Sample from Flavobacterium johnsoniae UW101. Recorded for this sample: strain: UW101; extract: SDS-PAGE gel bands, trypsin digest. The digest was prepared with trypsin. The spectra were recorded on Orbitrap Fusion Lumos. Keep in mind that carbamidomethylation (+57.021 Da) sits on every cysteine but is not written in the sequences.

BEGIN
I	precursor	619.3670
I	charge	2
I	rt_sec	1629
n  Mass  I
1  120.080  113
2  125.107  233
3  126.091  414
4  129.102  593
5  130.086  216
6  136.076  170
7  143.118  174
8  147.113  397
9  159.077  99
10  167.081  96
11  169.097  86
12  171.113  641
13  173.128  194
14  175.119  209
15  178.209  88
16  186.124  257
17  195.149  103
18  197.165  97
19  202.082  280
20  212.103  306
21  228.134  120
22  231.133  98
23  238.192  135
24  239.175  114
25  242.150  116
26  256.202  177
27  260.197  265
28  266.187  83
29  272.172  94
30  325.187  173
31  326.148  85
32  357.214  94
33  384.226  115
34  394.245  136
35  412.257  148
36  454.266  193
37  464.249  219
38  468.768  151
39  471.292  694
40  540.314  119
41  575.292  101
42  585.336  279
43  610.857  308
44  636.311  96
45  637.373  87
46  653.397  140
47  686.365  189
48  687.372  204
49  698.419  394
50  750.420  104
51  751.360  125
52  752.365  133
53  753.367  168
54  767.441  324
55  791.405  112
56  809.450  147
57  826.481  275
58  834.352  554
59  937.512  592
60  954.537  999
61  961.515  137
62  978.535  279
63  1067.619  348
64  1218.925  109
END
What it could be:
- (ac)-KIQQINPNIK: 90%
PTMs: acetylation on the N-terminus; Elemental formula: C55H96N16O16; Precursor mass error: +0.3 ppm; Explained intensity: 64%; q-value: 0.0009; From protein: Candidate beta-glycosidase glycoside hydrolase family 5 (Fjoh_1905, A5FIN0); Measured neutral mass: 1236.719 Da
Fragment annotation: 147.113: y(1), 260.197: y(2), 471.292: y(4), 585.336: y(5), 698.419: y(6), 826.481: y(7), 954.537: y(8), 1067.619: y(9), 171.113: b(1), 412.257: b(3), 540.314: b(4), 653.397: b(5), 767.441: b(6), 384.226: b(6)^2, 978.535: b(8), 129.102: y(1)-H2O, 130.086: y(1)-NH3, 357.214: y(3)-NH3, 454.266: y(4)-NH3, 809.450: y(7)-NH3, 937.512: y(8)-NH3, 266.187: b(2)-H2O, 394.245: b(3)-H2O, 750.420: b(6)-NH3, 961.515: b(8)-NH3, 143.118: a(1), 256.202: a(2), 610.857: prec-NH3^2, 212.103: int NP, 228.134: int IN, 242.150: int IQ, 325.187: int INP, 326.148: int NPN